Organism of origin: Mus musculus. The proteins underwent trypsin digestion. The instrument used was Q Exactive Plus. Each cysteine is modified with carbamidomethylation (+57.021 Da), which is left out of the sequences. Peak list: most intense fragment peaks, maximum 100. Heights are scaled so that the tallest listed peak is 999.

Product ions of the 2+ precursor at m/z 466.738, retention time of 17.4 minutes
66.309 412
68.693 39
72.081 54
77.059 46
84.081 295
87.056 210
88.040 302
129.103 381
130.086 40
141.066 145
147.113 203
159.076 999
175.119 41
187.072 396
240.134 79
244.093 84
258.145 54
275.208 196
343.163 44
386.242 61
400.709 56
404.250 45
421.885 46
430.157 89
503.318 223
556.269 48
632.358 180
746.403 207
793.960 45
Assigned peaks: 72.081 imm V, 84.081 imm K-NH3, 87.056 imm N, 88.040 a1, 129.103 y1-H2O, 130.086 y1-NH3, 147.113 y1, 159.076 a2, 187.072 b2, 240.134 internal EK-H2O, 244.093 internal NE, 258.145 internal EK, 275.208 y2, 343.163 internal NEV, 386.242 y3-H2O, 400.709 y7-NH3(2+), 404.250 y3, 430.157 b4, 503.318 y4, 632.358 y5, 746.403 y6
Peptide matches:
1. DANEVEKK (0.99)
Modifications: none
Intensity explained: 84%
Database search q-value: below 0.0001
Protein: Scinderin (Scin, Q60604)
Residues: 661-668